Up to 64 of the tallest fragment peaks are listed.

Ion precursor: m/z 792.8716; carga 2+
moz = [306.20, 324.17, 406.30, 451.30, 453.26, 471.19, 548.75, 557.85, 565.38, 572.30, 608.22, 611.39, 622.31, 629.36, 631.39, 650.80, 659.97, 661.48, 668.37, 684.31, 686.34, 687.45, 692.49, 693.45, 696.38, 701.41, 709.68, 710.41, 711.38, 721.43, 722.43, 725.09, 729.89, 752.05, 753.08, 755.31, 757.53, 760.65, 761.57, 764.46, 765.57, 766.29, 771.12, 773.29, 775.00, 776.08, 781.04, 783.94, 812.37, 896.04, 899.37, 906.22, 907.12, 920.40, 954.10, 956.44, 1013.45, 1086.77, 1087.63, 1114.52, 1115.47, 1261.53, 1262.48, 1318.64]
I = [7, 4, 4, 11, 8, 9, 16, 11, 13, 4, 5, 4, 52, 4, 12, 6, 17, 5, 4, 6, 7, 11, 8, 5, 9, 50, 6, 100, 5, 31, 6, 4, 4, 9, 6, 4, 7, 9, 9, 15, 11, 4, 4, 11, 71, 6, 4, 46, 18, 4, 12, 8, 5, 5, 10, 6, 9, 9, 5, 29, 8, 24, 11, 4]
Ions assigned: 783.94 -> precursor-18^2, 1114.52 -> b8, 1261.53 -> b9, 812.37 -> b4, 899.37 -> b5, 773.29 -> y8, 1262.48 -> b9 M+1, 1013.45 -> b7, 471.19 -> y4, 453.26 -> y4-18, 1115.47 -> b8 M+1, 686.34 -> y7, 684.31 -> b3, 956.44 -> b6, 629.36 -> y6, 572.30 -> y5, 1318.64 -> b10, 755.31 -> y8-18, 406.30 -> b1, 668.37 -> y7-18, 611.39 -> y6-18, 324.17 -> y3
Call: (+304.21)-TM(+15.99)MQSGGTFGTF - tentative; else (+304.21)-TMM(+15.99)QSGGTFGTF - tentative
Neutral mass: 1583.729 Da

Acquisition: The sample comes from Homo sapiens. Sample details: material: retina (macular punch inferior to fovea); mixed in multiplex: post-mortem interval 12 h and 18 h, 7 donors; fraction: high pH fraction 23% acetonitrile. Enzymatic digestion was performed using trypsin. The instrument was Orbitrap Eclipse, and the fragmentation method was CID. Fragments were measured at unit resolution, so match them within 0.5 m/z.